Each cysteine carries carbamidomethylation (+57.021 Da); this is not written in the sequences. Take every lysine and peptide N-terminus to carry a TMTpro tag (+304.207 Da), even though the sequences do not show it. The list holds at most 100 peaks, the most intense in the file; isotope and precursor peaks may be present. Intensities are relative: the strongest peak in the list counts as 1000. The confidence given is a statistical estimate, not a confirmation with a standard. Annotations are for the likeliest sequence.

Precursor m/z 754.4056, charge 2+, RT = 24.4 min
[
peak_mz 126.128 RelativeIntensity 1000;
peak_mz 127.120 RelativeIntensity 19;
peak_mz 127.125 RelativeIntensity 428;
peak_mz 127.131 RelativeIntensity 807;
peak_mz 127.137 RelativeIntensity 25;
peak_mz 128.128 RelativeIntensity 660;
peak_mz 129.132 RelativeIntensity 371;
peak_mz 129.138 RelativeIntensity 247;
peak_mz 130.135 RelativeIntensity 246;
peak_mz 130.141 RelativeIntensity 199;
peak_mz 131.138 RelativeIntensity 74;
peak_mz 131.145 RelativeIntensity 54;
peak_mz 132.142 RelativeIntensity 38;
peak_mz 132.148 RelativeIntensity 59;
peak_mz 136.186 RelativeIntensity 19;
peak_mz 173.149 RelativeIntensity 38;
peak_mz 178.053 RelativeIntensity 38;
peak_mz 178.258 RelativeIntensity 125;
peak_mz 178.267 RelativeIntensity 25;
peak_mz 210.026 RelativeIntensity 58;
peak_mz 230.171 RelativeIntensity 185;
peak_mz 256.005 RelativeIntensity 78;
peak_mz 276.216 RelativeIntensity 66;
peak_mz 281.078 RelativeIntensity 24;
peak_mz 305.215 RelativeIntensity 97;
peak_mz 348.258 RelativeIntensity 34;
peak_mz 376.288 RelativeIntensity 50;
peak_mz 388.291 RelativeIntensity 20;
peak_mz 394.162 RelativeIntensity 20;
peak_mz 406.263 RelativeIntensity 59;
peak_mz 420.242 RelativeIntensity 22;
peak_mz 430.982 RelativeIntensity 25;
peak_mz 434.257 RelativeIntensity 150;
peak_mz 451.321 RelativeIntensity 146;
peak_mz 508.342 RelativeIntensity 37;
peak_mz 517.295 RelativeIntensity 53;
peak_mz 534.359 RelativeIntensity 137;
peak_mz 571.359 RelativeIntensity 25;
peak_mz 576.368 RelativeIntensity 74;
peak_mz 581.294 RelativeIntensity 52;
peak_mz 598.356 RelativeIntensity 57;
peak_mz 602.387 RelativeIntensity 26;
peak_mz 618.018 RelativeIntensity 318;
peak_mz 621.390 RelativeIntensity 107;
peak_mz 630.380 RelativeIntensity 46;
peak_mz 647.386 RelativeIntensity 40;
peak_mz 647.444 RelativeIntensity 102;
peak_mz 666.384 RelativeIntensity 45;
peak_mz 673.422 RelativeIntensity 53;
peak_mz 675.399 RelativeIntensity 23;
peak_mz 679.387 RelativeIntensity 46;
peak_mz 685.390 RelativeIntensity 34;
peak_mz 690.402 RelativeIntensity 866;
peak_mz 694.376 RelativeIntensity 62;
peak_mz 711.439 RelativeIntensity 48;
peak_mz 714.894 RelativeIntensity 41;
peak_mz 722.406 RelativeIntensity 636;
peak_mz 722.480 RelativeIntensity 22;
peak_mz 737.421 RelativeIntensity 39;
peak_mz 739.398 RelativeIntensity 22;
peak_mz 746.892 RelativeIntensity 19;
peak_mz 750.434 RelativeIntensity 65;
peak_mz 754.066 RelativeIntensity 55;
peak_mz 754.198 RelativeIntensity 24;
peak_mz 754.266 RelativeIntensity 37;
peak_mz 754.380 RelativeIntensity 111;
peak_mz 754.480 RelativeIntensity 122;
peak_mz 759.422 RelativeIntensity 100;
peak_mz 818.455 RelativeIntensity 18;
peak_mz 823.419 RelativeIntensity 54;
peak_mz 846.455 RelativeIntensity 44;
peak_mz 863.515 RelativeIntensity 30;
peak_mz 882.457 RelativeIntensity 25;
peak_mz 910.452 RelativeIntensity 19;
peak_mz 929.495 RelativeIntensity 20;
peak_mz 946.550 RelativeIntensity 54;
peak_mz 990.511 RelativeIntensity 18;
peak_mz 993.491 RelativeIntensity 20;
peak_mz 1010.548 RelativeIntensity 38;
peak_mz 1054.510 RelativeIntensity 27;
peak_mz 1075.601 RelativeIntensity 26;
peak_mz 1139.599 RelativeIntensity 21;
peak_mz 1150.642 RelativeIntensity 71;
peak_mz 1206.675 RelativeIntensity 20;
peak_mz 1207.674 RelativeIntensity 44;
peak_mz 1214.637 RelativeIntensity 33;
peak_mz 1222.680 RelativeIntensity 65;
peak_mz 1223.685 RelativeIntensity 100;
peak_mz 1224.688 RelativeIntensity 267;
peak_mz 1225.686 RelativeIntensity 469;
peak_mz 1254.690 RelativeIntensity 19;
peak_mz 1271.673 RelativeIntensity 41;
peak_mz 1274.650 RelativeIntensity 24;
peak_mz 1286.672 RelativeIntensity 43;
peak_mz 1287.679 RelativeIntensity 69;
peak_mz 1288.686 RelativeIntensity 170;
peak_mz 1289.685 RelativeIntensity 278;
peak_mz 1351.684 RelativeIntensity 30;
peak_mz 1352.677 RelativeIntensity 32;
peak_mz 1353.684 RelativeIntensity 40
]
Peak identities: 126.13: reporter; 127.12: reporter; 127.13: reporter; 127.13: reporter; 127.14: reporter; 128.13: reporter; 129.13: reporter; 129.14: reporter; 130.14: reporter; 130.14: reporter; 131.14: reporter; 131.15: reporter; 132.14: reporter; 132.15: reporter; 305.22: whole tag; 406.26: a1; 434.26: b1; 451.32: y1; 517.30: b2-CH4SO; 534.36: y2-CH4SO; 581.29: b2; 598.36: y2; 621.39: y3-CH4SO; 630.38: b3-CH4SO; 666.38: a3; 685.39: y3; 694.38: b3; 722.41: precursor-CH4SO²⁺; 750.43: y4-CH4SO; 759.42: b4-CH4SO; 823.42: b4; 846.46: b5-CH4SO; 863.52: y5-CH4SO; 882.46: a5; 910.45: b5; 993.49: b6-CH4SO; 1010.55: y6-CH4SO
Best candidate: EM[Oxidation]IESM[Oxidation]K
Estimated confidence: 90%
Modified residues: oxidation on M2 and oxidation on M6
Formula: C51[13C]14H112N10[15N]4O21S2
Backbone bonds with an ion: 6 of 6
Protein: NAD(P) transhydrogenase, mitochondrial (Nnt, Q61941)
Residues: 332-338
Species: Mus musculus
Precursor neutral mass: 1506.797 Da

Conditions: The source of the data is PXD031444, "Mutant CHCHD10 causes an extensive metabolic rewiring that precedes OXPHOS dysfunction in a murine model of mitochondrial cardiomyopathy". The sample was prepared from Mus musculus. Conditions of this sample: material: heart. enzyme=trypsin. The mass spectrometer used was Orbitrap Fusion Lumos, with HCD as the fragmentation method.